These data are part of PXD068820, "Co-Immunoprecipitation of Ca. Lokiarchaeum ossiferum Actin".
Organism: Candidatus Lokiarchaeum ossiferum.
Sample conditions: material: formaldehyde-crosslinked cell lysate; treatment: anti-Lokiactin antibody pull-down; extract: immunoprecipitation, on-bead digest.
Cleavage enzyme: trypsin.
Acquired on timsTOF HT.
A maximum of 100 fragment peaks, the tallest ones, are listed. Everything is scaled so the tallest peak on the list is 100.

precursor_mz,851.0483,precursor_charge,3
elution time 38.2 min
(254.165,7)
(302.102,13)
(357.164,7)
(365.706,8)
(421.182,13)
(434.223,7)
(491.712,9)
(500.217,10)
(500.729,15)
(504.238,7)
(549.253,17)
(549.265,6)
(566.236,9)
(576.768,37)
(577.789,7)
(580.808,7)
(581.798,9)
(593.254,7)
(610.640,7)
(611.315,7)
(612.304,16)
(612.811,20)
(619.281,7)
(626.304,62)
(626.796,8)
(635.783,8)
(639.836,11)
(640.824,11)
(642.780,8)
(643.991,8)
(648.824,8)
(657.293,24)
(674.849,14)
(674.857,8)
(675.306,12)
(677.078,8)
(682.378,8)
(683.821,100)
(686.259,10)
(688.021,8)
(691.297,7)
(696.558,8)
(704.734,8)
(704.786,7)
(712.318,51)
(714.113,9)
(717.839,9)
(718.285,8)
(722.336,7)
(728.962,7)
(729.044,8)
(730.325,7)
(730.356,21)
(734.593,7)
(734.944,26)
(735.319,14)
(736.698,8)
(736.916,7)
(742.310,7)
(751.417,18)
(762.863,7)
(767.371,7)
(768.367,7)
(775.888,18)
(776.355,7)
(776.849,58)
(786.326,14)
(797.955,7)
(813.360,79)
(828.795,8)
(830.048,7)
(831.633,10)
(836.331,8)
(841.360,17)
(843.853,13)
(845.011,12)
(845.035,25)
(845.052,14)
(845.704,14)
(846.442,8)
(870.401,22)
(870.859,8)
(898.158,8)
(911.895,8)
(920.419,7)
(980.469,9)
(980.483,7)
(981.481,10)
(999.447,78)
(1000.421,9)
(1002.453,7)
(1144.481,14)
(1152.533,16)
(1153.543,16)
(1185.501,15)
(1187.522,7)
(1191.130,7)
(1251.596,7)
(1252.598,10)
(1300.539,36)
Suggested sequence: no reliable match
Measured neutral mass: 2550.123 Da